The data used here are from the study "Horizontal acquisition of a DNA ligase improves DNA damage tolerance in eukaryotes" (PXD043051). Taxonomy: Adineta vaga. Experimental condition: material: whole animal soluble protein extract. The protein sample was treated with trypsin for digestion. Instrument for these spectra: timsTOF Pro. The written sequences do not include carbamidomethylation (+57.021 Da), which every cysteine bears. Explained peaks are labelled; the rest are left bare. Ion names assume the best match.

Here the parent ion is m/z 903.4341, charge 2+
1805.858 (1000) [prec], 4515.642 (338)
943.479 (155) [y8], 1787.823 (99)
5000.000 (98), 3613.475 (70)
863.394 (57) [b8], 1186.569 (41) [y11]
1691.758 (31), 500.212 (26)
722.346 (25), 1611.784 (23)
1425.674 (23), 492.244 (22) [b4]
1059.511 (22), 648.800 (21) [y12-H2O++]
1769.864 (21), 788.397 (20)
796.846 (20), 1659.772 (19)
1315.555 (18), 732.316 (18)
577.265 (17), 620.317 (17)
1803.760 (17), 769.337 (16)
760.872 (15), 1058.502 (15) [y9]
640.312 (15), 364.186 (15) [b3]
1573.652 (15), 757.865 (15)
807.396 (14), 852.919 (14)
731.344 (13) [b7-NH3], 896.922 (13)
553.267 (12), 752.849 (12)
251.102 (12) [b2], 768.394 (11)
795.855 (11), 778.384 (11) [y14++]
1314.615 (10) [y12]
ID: SYLQQGADPGSHYNIR - 0.90
PTMs: none | Calculated mass: 1804.8493 Da | Share of listed intensity explained: 56% | Bonds covered: 6 of 15 | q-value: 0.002 | Observed mass: 1804.854 Da